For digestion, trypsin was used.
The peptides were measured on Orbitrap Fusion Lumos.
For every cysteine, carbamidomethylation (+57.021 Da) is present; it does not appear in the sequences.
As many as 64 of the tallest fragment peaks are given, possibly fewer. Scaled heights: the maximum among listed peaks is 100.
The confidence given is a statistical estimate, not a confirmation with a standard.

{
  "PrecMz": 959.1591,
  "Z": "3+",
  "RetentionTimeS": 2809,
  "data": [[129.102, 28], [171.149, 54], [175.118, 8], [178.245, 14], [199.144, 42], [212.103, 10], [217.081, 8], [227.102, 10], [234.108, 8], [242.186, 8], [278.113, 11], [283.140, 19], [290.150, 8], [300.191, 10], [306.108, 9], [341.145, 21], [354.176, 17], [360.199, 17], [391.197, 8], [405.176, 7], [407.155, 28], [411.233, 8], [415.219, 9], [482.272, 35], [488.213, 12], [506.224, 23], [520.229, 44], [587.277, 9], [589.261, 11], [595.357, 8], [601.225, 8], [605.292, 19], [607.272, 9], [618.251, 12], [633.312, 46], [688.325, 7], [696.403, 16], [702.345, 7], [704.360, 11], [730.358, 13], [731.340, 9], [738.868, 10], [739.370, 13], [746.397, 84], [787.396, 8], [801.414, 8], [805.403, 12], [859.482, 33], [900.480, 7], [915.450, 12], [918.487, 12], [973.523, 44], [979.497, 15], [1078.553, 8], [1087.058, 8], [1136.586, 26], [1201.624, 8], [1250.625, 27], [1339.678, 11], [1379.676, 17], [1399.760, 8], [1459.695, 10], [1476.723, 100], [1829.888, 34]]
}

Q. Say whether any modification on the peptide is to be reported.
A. Yes, list oxidation to kynurenine on W5.

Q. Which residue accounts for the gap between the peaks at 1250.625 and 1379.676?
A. Measured gap 129.051 versus residue mass 129.043: a match to glutamate (E).

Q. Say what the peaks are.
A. 175.118: y1, 360.199: y3, 520.229: y4, 633.312: y5, 746.397: y6, 859.482: y7, 973.523: y8, 1136.586: y9, 1250.625: y10, 1379.676: y11, 1476.723: y12, 738.868: y12^2, 1829.888: y16, 915.450: y16^2, 979.497: y17^2, 199.144: b2, 300.191: b3, 415.219: b4, 605.292: b5, 704.360: b6, 805.403: b7, 918.487: b8, 1399.760: b13, 1459.695: y12-NH3, 730.358: y12-NH3^2, 587.277: b5-H2O, 787.396: b7-H2O, 900.480: b8-H2O, 171.149: a2, 212.103: int PN, 217.081: int TD, 227.102: int PE, 242.186: int IK, 278.113: int NY, 283.140: int PNA, 290.150: int W[Trp->Kynurenin]V, 306.108: int DW[Trp->Kynurenin], 341.145: int PEN, 354.176: int PNAA, 391.197: int W[Trp->Kynurenin]VT, 405.176: int DW[Trp->Kynurenin]V, 407.155: int TDW[Trp->Kynurenin], 411.233: int KPNA, 506.224: int VTDW[Trp->Kynurenin], 618.251: int PENYN, 731.340: int PENYNI, 739.370: y12^2+i

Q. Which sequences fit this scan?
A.
1. VVTDW[Trp->Kynurenin]VTIKPNAAPENYNILICGQR	probable

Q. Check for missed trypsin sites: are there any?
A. None present.

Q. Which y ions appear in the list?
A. y1, y3, y4, y5, y6, y7, y8, y9, y10, y11, y12, y16 and y17.